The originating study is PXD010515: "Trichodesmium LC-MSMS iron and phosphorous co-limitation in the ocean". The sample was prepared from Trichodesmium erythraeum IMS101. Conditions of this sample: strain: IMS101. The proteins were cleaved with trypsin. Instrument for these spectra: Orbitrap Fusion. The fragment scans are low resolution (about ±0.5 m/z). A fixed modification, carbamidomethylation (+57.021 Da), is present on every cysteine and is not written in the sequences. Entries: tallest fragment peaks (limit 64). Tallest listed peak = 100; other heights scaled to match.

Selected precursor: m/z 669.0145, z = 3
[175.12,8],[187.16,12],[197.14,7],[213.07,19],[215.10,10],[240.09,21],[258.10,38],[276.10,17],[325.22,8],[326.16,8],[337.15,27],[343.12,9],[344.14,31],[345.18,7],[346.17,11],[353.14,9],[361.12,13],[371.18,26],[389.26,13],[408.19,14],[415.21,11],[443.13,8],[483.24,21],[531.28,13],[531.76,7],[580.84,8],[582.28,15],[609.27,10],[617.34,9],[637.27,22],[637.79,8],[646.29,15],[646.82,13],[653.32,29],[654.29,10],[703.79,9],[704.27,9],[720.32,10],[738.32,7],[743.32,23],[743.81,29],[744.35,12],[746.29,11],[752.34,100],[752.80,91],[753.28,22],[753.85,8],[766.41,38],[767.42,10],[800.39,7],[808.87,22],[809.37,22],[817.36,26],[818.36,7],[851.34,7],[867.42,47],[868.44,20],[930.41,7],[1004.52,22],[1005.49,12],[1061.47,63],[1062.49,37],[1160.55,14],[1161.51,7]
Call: SSTIIPDMVGHTIAVHNGR (very high)
Modifications: none; Molecular formula: C85H141N27O27S; Precursor error: +0.3 ppm; Explained intensity: 56%; Bonds covered: 14 of 18; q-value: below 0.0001; Organism: Trichodesmium erythraeum; Precursor neutral mass: 2004.022 Da; Residues whose order the peaks leave open: S1-T3, N17-R19
Assigned peaks: 346.17 [y3]; 483.24 [y4]; 582.28 [y5]; 653.32 [y6]; 766.41 [y7]; 867.42 [y8]; 1004.52 [y9]; 1061.47 [y10]; 531.28 [y10++]; 1160.55 [y11]; 580.84 [y11++]; 646.29 [y12++]; 703.79 [y13++]; 752.34 [y14++]; 809.37 [y15++]; 276.10 [b3]; 389.26 [b4]; 215.10 [y2-NH3]; 743.32 [y14-H2O++]; 258.10 [b3-H2O]; 371.18 [b4-H2O]; 817.36 [a8]; 654.29 [y6 iso1]; 767.42 [y7 iso1]; 868.44 [y8 iso1]; 1005.49 [y9 iso1]; 1062.49 [y10 iso1]; 1161.51 [y11 iso1]